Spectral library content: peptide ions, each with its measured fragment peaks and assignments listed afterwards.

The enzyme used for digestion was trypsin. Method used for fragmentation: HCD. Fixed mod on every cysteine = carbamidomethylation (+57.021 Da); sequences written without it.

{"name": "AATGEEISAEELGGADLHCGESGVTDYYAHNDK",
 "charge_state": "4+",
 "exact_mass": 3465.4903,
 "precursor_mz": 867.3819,
 "peakList": {"241.082": [92, "internal EE-H2O"], "244.129": [78, "b3"], "259.092": [210, "internal EE"], "270.108": 82, "283.139": [84, "b4-H2O"], "288.117": 286, "316.115": [143, "internal GEE"], "330.130": [91, "internal AEE"], "376.184": [187, "y3"], "383.193": 70, "399.151": 137, "412.183": [87, "b5-H2O"], "417.161": [334, "internal TGEE"], "430.194": [71, "b5"], "500.224": [93, "y13 3+"], "502.258": 83, "512.239": 81, "513.242": [309, "y4"], "530.246": 173, "541.225": [117, "b6-H2O"], "551.259": 68, "559.238": [130, "b6"], "563.745": [73, "y9 2+"], "584.281": [244, "y5"], "654.306": [77, "b7-H2O"], "700.364": 999, "747.343": [210, "y6"], "794.015": 71, "815.391": 291, "910.404": [273, "y7"], "926.887": [137, "y16 2+"], "928.482": 418, "983.429": [122, "y17 2+"], "984.414": 95, "1025.435": [161, "y8"], "1027.554": 164, "1028.543": 138, "1040.935": [86, "y18 2+"], "1041.428": [128, "y18 2+ isotope"], "1070.464": [78, "b11-H2O"], "1104.974": [147, "y20 2+"], "1105.458": 186, "1114.575": 252, "1124.477": [69, "y21-H2O 2+"], "1126.483": [318, "y9"], "1133.480": [652, "y21 2+"], "1140.466": 82, "1190.021": [223, "y22 2+"], "1190.521": [366, "y22 2+ isotope"], "1215.625": 253, "1245.548": [72, "y23-H2O 2+"], "1246.015": 84, "1246.544": 78, "1254.549": [157, "y23 2+"], "1319.078": [91, "y24 2+"], "1320.062": 79, "1344.661": 87, "1356.567": 74, "1369.607": [95, "y12"], "1398.096": [131, "y26 2+"], "1445.727": 102, "1555.650": 102, "1715.703": [76, "y15"], "1716.694": [114, "y15 isotope"]}}
Estimated confidence: 0.99

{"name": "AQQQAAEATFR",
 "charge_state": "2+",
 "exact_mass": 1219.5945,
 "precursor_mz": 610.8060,
 "peakList": {"85.029": 229, "86.097": 211, "87.056": 105, "89.072": 734, "101.072": [631, "immonium Q"], "102.056": [99, "immonium E"], "110.072": 247, "120.081": [237, "immonium F"], "126.055": 191, "127.039": 104, "129.066": 157, "129.102": 109, "136.076": 71, "138.055": 272, "146.093": 175, "147.113": 99, "158.092": [79, "y1-NH3"], "166.050": 197, "168.066": 121, "172.108": [83, "a2"], "175.119": [359, "y1"], "183.077": [529, "b2-NH3"], "200.103": [945, "b2"], "204.087": 183, "212.103": 71, "215.140": 105, "217.131": 71, "219.149": 163, "223.156": 173, "239.094": 83, "239.114": 201, "240.098": 400, "247.144": 82, "251.151": 201, "257.125": [259, "internal QQ"], "283.141": 96, "305.160": [70, "y2-NH3"], "310.178": 91, "311.135": [392, "b3-NH3"], "322.188": [114, "y2"], "328.163": [273, "b3"], "355.070": 126, "368.158": 93, "382.172": 108, "423.237": [153, "y3"], "494.274": [546, "y4"], "502.253": [472, "y9-H2O 2+"], "566.280": [82, "y10-H2O 2+"], "571.314": 195, "581.271": [124, "b6-NH3"], "605.307": [71, "y5-H2O"], "623.317": [378, "y5"], "625.342": 90, "694.353": [875, "y6"], "765.389": [999, "y7"], "790.358": 117, "875.437": [70, "y8-H2O"], "876.413": 179, "893.449": [575, "y8"], "969.513": 141, "1004.480": [261, "y9-NH3"], "1021.506": [641, "y9"], "1132.531": [76, "y10-NH3"], "1141.610": 115}}
Estimated confidence: 0.99